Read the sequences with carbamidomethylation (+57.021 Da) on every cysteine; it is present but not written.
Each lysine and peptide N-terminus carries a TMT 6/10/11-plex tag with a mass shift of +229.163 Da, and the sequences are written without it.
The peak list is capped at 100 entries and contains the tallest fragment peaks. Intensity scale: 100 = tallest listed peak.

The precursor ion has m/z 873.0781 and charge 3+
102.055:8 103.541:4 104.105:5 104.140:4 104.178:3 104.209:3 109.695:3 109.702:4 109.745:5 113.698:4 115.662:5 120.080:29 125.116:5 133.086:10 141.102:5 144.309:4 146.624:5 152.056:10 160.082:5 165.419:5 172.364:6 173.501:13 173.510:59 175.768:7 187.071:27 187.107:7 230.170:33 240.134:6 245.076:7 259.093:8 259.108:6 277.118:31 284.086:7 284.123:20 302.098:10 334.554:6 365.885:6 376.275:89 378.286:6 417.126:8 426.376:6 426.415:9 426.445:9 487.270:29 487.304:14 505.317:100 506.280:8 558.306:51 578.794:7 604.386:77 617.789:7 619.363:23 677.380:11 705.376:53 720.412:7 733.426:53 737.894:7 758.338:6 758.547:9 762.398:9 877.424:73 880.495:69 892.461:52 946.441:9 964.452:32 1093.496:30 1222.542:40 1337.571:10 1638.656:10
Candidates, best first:
  GAEAFGDSEEDGEDVFEVEK - 99%
Mods: only the fixed ones
Backbone bonds with an ion: 15 of 19
Protein match: M-phase phosphoprotein 8 (MPHOSPH8, Q99549)
Species: Homo sapiens
Neutral mass: 2616.212 Da
Stretches of unproven order: G1-E3, G12-D14
Peak identities: y2 505.317 | y1 376.275 | y3 604.386 | b7 877.424 | y5 880.495 | b5 705.376 | y4 733.426 | b4 558.306 | b10 1222.542 | intact tag 230.170 | b8 964.452 | internal-FE 277.118 | b9 1093.496 | F immonium 120.080 | b3 487.270 | internal-GE 187.071 | y2-H2O 487.304 | a5 677.380 | internal-EDG 302.098 | b14 1638.656 | b11 1337.571 | b8-H2O 946.441 | b6 762.398 | E immonium 102.055 | internal-EE 259.093 | internal-DGED 417.126 | internal-ED 245.076 | internal-EDG-H2O 284.086 | internal-FE-H2O 259.108

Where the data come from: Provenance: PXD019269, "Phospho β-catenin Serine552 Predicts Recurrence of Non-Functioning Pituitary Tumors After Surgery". The material is from Homo sapiens. Experimental condition: material: pituitary tumour tissue; clinical group: non-functioning pituitary tumour; extract: TiO2 phosphopeptide enrichment; tmt channels: non-invasive/non-recurrent (126), invasive (127, 129), recurrent (130); fraction: bRPLC fraction 5. The proteins had been digested by trypsin. The instrument in this experiment was LTQ Orbitrap; ions were fragmented by HCD.